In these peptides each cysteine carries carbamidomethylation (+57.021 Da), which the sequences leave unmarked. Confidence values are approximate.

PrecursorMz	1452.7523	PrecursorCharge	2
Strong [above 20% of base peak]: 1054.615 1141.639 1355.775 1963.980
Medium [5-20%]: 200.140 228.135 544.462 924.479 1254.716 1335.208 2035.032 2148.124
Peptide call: NIGEITELAGCDYLTISPNLLDELLK
Confidence: 90%
PTMs: only the fixed ones | Formula: C128H210N30O44S | Calculated monoisotopic mass: 2903.4838 Da | Mass error: +2.2 ppm | Bond coverage: 8 of 25 | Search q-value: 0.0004 | Measured neutral mass: 2903.490 Da | Residues the ladder does not order: N1-I2, G3-E7, G10-L14, P18-K26
Fragment ions:
  200.140 a2
  228.135 b2
  924.479 b9-NH3
  1054.615 y9
  1141.639 y10
  1254.716 y11
  1355.775 y12
  1963.980 y17
  2035.032 y18
  2148.124 y19

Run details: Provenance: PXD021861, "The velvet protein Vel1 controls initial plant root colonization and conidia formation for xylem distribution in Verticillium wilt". The sample comes from Verticillium dahliae JR2. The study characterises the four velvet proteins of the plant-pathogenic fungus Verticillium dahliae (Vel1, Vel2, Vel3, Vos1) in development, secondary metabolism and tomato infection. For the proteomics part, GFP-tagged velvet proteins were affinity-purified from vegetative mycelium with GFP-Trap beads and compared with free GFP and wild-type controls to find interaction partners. The digestion used trypsin. Measured on Q Exactive HF. Fragment m/z values are singly charged equivalents where a charge could be assigned, and as recorded otherwise.